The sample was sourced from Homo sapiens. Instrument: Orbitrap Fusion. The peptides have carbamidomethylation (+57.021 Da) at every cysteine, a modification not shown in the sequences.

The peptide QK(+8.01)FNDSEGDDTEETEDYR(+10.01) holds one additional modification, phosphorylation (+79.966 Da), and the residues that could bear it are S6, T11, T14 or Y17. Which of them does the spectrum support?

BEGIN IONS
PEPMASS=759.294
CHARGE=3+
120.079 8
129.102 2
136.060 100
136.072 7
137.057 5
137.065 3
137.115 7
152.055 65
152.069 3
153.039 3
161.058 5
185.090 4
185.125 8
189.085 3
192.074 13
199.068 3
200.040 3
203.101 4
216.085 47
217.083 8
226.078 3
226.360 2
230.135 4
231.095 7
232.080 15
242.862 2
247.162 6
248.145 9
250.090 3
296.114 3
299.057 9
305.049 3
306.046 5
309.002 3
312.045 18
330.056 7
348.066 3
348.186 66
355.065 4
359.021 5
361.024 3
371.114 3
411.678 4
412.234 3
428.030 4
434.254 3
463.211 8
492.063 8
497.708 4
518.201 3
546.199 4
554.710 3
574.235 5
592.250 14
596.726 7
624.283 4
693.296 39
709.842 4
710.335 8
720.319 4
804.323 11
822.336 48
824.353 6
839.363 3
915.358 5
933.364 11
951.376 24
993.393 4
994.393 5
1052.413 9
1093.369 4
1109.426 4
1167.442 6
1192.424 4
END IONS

Site = S6; peptide = QK(+8.01)FNDS(+79.97)EGDDTEETEDYR(+10.01). Take y8 at 1052.413 and y9 at 1167.442: this evidence fits S6 and not T11. S6, not T14, is consistent with y5 at 693.296, y6 at 822.336 and y7 at 951.376. y2 at 348.186, y5 at 693.296 and y6 at 822.336 can be matched with the modification on S6, but not with it on Y17.

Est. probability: 99%
Interpreted peaks:
mz,ion
348.186,y2
822.336,y6
693.296,y5
951.376,y7
592.250,y4
804.323,y6-H2O
933.364,y7-H2O
248.145,b2-NH3
1052.413,y8
217.083,internal DT
710.335,b6-H3PO4
463.211,y3
120.079,F immonium
185.125,y1
136.072,Y immonium
231.095,internal TE
247.162,b2-H2O
1167.442,y9
574.235,y4-H2O
624.283,b5-NH3
546.199,b9-H2O 2+
411.678,y6 2+
203.101,internal TE-CO
412.234,b3
839.363,b7-H3PO4
199.068,internal DT-H2O
189.085,internal DT-CO
518.201,y8-NH3 2+